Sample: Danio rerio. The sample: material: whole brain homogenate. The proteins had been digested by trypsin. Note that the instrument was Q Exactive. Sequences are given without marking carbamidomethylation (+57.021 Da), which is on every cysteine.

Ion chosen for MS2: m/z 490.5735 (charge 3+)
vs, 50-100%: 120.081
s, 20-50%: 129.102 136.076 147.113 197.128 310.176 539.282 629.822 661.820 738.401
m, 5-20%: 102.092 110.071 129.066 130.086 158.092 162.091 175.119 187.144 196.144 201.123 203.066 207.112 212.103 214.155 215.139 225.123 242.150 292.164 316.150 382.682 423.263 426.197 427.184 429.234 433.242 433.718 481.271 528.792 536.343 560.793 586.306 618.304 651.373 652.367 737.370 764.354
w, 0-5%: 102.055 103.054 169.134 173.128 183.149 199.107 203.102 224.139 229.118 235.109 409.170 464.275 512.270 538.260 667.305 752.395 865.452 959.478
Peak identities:
- y1, 175.12
- y9++, 560.79
- y10++, 618.30
- y11++, 661.82
- b2, 235.11
- y1-NH3, 158.09
- y9-CH4SO++, 528.79
- y10-CH4SO++, 586.31
- y11-CH4SO++, 629.82
- a2, 207.11
- imm(E), 102.06
- imm(F), 120.08
Proposed sequence: FSDETLRDIM(+15.99)AR
Assignment confidence: 0.90
Mods: oxidation on M10; Chemical formula: C61H100N18O22S; Error: +0.4 ppm; Intensity explained: 31%; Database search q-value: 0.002; Order taken from the database: E4-A11